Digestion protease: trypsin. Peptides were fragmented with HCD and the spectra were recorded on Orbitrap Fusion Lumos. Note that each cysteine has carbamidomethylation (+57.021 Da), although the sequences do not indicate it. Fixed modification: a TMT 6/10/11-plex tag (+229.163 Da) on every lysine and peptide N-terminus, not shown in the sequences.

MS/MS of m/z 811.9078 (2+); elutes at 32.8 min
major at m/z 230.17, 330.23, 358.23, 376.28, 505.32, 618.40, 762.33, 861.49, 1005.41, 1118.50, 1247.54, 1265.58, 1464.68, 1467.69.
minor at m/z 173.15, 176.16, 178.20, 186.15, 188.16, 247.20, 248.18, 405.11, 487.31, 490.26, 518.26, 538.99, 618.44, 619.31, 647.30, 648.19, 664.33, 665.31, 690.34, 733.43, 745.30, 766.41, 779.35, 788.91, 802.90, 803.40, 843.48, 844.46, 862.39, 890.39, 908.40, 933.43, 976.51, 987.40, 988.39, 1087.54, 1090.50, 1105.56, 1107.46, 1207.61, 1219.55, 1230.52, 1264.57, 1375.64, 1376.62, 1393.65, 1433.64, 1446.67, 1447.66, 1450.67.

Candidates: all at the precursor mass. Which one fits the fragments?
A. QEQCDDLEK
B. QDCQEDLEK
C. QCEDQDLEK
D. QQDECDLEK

C (QCEDQDLEK). Matches among the b and y ions: 10 for A, 10 for B, 16 for C and 10 for D.

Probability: 0.99
Matched peaks:
- intact tag, 230.17
- a1+, 330.23
- b1+, 358.23
- y1+, 376.28
- CED internal, 405.11
- y2-H2O+, 487.31
- a2+, 490.26
- y2+, 505.32
- b2+, 518.26
- y3+, 618.40
- a3+, 619.31
- b3+, 647.30
- y4+, 733.43
- b4-NH3+, 745.30
- b4+, 762.33
- precursor-H2O++, 802.90
- precursor-NH3++, 803.40
- y5-H2O+, 843.48
- y5-NH3+, 844.46
- y5+, 861.49
- a5+, 862.39
- b5+, 890.39
- y6+, 976.51
- b6-H2O+, 987.40
- b6-NH3+, 988.39
- b6+, 1005.41
- y7-H2O+, 1087.54
- a7+, 1090.50
- y7+, 1105.56
- b7+, 1118.50
- a8+, 1219.55
- b8-NH3+, 1230.52
- b8+, 1247.54
- y8+, 1265.58